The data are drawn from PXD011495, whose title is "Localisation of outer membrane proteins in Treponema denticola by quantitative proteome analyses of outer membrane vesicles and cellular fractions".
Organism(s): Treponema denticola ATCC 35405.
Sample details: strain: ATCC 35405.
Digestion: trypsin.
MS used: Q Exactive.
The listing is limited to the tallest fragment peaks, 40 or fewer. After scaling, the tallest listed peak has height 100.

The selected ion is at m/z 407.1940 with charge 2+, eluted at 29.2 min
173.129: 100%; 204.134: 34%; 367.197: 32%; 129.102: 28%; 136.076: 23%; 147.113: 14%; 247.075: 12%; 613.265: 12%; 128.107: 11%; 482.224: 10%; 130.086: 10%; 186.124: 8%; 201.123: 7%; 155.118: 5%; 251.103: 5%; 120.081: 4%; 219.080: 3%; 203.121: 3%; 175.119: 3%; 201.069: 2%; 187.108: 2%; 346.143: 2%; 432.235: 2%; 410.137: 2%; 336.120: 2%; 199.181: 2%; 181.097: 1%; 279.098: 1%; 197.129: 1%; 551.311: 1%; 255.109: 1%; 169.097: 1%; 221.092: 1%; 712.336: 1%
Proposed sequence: TVMDYGK (near certain)
Theoretical neutral mass: 812.3738 Da
Explained intensity: 89%
Neutral mass: 812.373 Da
Ions assigned: a2 173.129, y2 204.134, y3 367.197, y1-H2O 129.102, imm Y 136.076, y1 147.113, MD internal 247.075, y5 613.265, y4 482.224, y1-NH3 130.086, y2-H2O 186.124, b2 201.123, DY-CO internal 251.103, MD-CO internal 219.080, y2-NH3 187.108, VMD internal 346.143, MDY internal 410.137, DYG internal 336.120, DY internal 279.098, YG internal 221.092, y6 712.336